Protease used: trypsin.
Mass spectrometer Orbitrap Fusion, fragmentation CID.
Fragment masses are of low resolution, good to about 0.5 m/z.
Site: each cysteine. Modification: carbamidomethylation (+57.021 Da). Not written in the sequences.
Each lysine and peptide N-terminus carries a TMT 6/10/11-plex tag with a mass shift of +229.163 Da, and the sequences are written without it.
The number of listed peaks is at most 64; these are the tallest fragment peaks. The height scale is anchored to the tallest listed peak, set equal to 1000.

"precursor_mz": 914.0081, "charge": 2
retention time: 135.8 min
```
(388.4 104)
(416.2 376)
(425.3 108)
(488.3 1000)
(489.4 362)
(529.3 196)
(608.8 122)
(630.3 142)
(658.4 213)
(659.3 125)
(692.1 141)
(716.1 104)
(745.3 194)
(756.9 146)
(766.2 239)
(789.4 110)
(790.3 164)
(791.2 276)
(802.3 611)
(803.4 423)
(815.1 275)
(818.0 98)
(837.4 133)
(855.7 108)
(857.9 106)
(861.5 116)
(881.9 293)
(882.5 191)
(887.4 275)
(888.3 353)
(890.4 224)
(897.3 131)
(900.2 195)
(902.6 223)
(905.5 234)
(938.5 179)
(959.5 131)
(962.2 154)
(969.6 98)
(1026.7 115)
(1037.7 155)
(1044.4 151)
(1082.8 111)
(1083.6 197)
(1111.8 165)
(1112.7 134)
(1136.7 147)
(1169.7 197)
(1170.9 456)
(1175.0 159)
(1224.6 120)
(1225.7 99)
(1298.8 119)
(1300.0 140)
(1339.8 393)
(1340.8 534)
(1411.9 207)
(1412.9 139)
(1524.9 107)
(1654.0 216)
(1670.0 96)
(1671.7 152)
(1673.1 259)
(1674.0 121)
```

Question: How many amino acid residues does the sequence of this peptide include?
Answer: 15 amino acid residues.

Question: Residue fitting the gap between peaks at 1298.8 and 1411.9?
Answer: That is a gap of 113.1, so it matches leucine or isoleucine (L/I) (residue mass 113.1).

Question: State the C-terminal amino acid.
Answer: Arginine (R)

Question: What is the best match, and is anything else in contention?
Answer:
#1 GELESGLPVLDAIER - almost certain

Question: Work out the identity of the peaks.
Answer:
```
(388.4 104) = a2
(416.2 376) = b2
(425.3 108) = unknown
(488.3 1000) = y4
(489.4 362) = y4 isotope
(529.3 196) = b3
(608.8 122) = unknown
(630.3 142) = a4
(658.4 213) = b4
(659.3 125) = unknown
(692.1 141) = unknown
(716.1 104) = unknown
(745.3 194) = b5
(756.9 146) = unknown
(766.2 239) = unknown
(789.4 110) = unknown
(790.3 164) = unknown
(791.2 276) = unknown
(802.3 611) = b6
(803.4 423) = unknown
(815.1 275) = unknown
(818.0 98) = unknown
(837.4 133) = unknown
(855.7 108) = unknown
(857.9 106) = unknown
(861.5 116) = unknown
(881.9 293) = unknown
(882.5 191) = unknown
(887.4 275) = unknown
(888.3 353) = unknown
(890.4 224) = unknown
(897.3 131) = unknown
(900.2 195) = unknown
(902.6 223) = unknown
(905.5 234) = unknown
(938.5 179) = unknown
(959.5 131) = unknown
(962.2 154) = unknown
(969.6 98) = unknown
(1026.7 115) = unknown
(1037.7 155) = unknown
(1044.4 151) = unknown
(1082.8 111) = y10
(1083.6 197) = unknown
(1111.8 165) = b9
(1112.7 134) = b9 isotope
(1136.7 147) = unknown
(1169.7 197) = y11
(1170.9 456) = unknown
(1175.0 159) = unknown
(1224.6 120) = b10
(1225.7 99) = b10 isotope
(1298.8 119) = y12
(1300.0 140) = unknown
(1339.8 393) = b11
(1340.8 534) = unknown
(1411.9 207) = y13
(1412.9 139) = y13 isotope
(1524.9 107) = unknown
(1654.0 216) = unknown
(1670.0 96) = unknown
(1671.7 152) = unknown
(1673.1 259) = unknown
(1674.0 121) = unknown
```